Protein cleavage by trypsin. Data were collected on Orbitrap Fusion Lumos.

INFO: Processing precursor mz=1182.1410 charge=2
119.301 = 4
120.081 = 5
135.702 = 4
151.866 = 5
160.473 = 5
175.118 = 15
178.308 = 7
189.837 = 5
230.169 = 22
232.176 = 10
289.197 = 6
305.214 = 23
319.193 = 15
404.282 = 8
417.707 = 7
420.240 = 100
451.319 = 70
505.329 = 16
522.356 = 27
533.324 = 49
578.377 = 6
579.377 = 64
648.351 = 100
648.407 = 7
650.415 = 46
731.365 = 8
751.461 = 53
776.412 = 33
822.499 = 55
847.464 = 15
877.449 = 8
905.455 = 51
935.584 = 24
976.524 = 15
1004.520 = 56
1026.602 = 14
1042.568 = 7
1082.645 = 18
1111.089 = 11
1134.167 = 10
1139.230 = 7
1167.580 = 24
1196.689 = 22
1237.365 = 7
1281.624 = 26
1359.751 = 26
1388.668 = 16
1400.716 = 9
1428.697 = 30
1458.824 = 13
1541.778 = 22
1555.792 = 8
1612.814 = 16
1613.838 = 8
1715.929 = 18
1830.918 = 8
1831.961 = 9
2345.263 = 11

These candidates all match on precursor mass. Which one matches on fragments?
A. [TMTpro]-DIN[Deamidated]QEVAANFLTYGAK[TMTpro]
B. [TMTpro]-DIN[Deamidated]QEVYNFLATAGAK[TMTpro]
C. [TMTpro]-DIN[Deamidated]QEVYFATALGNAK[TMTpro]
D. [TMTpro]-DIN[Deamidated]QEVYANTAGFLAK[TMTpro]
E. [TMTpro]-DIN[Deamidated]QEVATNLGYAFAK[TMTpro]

It's B: [TMTpro]-DIN[Deamidated]QEVYNFLATAGAK[TMTpro]. Ion matches (b and y): 12 for A, 23 for B, 13 for C, 13 for D and 11 for E.

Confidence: 99%
Explained peaks: 120.081 = F immonium; 305.214 = tag ion; 420.240 = b1; 451.319 = y1; 505.329 = a2; 522.356 = y2; 533.324 = b2; 579.377 = y3; 648.351 = b3; 650.415 = y4; 751.461 = y5; 776.412 = b4; 822.499 = y6; 905.455 = b5; 935.584 = y7; 976.524 = a6; 1004.520 = b6; 1082.645 = y8; 1167.580 = b7; 1196.689 = y9; 1281.624 = b8; 1359.751 = y10; 1428.697 = b9; 1458.824 = y11; 1541.778 = b10; 1612.814 = b11; 1715.929 = y13